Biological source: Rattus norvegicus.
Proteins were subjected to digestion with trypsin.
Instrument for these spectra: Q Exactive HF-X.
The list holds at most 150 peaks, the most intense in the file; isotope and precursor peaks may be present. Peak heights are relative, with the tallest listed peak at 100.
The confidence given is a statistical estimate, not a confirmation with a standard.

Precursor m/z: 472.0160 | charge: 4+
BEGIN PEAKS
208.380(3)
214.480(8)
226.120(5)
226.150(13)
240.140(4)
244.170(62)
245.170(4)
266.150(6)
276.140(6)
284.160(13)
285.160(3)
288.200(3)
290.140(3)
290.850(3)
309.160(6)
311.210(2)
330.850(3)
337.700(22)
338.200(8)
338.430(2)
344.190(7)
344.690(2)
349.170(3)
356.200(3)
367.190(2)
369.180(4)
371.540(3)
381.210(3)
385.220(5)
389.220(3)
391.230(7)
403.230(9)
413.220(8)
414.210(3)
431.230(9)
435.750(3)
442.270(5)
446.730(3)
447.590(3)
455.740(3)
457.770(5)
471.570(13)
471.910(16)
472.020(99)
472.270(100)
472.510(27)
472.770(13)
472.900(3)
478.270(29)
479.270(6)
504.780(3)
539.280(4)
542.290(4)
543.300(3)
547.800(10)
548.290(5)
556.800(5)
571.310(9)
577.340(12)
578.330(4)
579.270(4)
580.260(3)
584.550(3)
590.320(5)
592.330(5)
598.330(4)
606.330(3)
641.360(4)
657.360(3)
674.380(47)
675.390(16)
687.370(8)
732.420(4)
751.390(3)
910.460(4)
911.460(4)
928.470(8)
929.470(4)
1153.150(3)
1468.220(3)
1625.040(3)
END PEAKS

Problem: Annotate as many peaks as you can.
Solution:
ion	m/z
y2+ +PK	244.170
y3+ +F	391.230
y4+ +S	478.270
y5+ +V	577.340
y6+ +P	674.380
y6++	337.700
b4+	442.270
b5+ +E	571.310
b10++	556.800
b10+++	371.540
b11++ +V	606.330
y6-NH3+	657.360
b9-NH3++	504.780
b10-H2O++	547.800
b10-NH3++	548.290
precursor++++	472.020
int PVSF	431.230
y6++ isotope	338.200
precursor++++ isotope	472.270
y4+ isotope	479.270

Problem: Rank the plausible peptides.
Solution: ALKEEKPTQSVPVSFPK
Probability correct: 0.99

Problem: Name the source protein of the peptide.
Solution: 2-Hydroxyacid oxidase 2 (Hao2, Q07523), residues 186 to 202.

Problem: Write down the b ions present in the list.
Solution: b4, b5, b10 and b11.

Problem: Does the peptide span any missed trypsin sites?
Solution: Cleavage did not occur after K3; the total is 1.

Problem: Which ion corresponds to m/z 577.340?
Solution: m/z 577.340 = y5+; the last 5 residues (VSFPK), charge 1+.